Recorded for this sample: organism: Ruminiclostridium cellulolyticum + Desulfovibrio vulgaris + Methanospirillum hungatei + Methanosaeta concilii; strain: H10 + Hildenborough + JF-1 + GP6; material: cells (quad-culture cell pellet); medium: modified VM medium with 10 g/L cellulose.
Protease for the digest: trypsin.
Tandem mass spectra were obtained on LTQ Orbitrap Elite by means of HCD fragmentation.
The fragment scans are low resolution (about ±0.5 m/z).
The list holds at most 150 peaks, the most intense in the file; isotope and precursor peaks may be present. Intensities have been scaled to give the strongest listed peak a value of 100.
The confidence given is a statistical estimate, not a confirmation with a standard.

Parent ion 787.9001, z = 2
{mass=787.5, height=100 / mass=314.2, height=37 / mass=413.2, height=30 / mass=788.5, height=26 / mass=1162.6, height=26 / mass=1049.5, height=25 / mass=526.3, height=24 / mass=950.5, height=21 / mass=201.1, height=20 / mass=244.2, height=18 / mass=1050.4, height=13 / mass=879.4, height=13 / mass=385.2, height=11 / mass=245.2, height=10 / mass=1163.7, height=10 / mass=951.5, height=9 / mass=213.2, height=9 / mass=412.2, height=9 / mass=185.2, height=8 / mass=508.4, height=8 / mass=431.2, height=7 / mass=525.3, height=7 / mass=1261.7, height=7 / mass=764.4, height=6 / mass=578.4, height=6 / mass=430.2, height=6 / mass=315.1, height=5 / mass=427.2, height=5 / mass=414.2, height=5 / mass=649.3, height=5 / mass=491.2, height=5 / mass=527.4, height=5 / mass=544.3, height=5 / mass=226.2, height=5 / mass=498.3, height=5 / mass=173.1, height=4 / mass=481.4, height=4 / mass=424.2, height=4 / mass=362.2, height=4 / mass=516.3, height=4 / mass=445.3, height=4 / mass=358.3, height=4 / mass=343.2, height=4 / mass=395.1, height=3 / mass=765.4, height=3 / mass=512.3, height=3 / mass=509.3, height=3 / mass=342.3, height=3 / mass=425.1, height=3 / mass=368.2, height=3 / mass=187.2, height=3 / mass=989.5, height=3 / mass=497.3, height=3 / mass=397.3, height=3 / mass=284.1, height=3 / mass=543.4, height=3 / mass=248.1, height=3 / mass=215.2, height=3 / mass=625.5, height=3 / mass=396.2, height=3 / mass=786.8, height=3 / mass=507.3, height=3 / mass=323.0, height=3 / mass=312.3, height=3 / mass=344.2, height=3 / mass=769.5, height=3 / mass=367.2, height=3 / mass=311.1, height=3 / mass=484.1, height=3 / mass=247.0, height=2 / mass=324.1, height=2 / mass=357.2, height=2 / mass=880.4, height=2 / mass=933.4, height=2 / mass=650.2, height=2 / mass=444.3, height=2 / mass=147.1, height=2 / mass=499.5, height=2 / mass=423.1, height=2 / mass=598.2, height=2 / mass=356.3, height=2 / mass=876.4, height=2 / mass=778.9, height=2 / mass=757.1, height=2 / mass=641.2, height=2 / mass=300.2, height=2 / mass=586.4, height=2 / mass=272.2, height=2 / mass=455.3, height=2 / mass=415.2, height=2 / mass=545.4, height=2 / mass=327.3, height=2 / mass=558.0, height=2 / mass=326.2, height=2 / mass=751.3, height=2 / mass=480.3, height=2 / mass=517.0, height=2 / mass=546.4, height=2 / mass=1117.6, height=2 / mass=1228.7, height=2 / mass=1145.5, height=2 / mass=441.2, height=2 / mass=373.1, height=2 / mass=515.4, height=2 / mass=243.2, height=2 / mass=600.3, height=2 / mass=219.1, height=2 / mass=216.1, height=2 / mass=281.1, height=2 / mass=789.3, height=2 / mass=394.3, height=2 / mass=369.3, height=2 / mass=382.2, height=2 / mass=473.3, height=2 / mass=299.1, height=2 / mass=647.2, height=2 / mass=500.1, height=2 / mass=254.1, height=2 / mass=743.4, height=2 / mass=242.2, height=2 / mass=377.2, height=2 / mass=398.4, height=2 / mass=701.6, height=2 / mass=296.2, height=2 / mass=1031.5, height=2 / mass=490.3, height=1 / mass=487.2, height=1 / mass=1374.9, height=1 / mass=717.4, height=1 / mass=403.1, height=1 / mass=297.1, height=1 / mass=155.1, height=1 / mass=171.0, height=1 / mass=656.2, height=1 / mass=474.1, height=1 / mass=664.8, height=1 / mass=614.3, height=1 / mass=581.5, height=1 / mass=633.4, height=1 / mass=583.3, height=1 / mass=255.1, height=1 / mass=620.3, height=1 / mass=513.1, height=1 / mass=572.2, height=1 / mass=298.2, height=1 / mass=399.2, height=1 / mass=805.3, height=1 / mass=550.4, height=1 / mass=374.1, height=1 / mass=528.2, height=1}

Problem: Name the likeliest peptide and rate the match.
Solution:
* AELVIVADDASENTK, 0.99

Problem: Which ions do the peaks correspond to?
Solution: y1 (147.1); a2 (173.1); b2 (201.1); y2 (248.1); b3-H2O (296.2); b3 (314.2); y3 (362.2); a4 (385.2); b4 (413.2); b4 isotope (414.2); y8-H2O^2+ (431.2); y4-H2O (473.3); y4 (491.2); a5 (498.3); b5-H2O (508.4); b5-H2O isotope (509.3); y10-H2O^2+ (516.3); y10^2+ (525.3); b5 (526.3); b5 isotope (527.4); y5 (578.4); b6 (625.5); y6 (649.3); y6 isotope (650.2); y7 (764.4); y7 isotope (765.4); y8 (879.4); y8 isotope (880.4); y9-NH3 (933.4); y9 (950.5); y9 isotope (951.5); y10-H2O (1031.5); y10 (1049.5); y10 isotope (1050.4); y11-NH3 (1145.5); y11 (1162.6); y11 isotope (1163.7); y12 (1261.7)